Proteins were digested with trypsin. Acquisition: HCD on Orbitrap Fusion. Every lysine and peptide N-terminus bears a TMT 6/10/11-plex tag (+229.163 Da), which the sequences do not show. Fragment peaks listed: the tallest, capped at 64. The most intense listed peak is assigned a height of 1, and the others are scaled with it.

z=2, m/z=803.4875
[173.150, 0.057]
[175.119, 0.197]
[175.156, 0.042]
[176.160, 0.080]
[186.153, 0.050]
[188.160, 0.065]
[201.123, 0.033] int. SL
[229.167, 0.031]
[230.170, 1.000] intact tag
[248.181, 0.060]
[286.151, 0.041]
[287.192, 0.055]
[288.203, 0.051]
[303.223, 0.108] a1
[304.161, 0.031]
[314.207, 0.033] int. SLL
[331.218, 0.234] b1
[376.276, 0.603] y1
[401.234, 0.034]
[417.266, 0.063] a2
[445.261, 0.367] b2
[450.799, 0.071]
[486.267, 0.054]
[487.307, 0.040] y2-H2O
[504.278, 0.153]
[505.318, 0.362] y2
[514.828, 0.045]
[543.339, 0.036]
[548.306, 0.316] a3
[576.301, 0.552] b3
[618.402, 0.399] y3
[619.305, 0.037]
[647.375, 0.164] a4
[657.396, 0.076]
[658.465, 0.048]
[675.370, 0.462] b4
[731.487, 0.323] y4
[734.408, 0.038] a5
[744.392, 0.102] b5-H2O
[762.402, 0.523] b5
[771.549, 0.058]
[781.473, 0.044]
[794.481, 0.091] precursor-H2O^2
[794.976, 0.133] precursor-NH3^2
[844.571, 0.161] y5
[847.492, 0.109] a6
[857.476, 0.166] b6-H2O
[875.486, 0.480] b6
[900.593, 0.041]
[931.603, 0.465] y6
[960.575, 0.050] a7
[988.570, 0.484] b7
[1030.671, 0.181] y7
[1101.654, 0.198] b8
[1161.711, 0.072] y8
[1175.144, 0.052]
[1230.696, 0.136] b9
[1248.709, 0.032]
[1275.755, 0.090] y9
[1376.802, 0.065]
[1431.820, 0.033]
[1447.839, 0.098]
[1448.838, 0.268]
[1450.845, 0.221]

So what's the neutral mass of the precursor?
It is 1604.960 Da, since (m/z − 1.00728) × 2 gives that value.

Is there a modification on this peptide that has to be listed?
No modification to report.

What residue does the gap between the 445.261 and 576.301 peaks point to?
gap=131.040; residue=methionine (M); residue mass=131.040

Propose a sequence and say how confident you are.
TNMVSLLLEK (99%)